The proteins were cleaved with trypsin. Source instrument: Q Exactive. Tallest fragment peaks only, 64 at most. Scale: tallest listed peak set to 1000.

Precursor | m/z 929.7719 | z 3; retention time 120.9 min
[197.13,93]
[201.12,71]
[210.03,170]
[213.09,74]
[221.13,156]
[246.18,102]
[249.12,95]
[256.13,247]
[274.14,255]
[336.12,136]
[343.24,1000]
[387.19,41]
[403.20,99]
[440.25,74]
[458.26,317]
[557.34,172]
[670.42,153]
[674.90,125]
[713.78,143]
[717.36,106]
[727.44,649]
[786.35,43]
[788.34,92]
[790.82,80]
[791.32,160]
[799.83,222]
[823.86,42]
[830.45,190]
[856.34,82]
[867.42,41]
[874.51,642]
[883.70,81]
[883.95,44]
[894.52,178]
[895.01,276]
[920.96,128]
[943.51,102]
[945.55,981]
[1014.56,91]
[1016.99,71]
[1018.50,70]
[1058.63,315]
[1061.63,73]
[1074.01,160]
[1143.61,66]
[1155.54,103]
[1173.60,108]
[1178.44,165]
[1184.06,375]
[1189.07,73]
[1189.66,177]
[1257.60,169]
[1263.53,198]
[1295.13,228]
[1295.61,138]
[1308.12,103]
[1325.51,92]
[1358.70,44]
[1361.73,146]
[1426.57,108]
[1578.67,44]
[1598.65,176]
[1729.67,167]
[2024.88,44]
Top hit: TATFGYNAQTGEYGDMIAFGIVDPVK and a sodium ion in place of a proton (+21.982 Da), position not fixed by the fragments
Match confidence: highly likely, 90%
Measured neutral mass: 2786.294 Da
Explained peaks:
y2	246.18
y3	343.24
y4	458.26
y5	557.34
y6	670.42
y7	727.44
y8	874.51
y9	945.55
y10	1058.63
y11	1189.66
y13	1361.73
y19(2+)	1016.99
y20(2+)	1074.01
y21(2+)	1155.54
y22(2+)	1184.06
y23(2+)	1257.60
y24(2+)	1308.12
b3	274.14
b12	1263.53
b15	1598.65
b16	1729.67
y4-H2O	440.25
b3-H2O	256.13
b4-H2O	403.20
PV internal	197.13
DP internal	213.09
TF-CO internal	221.13
TF internal	249.12
YGD internal	336.12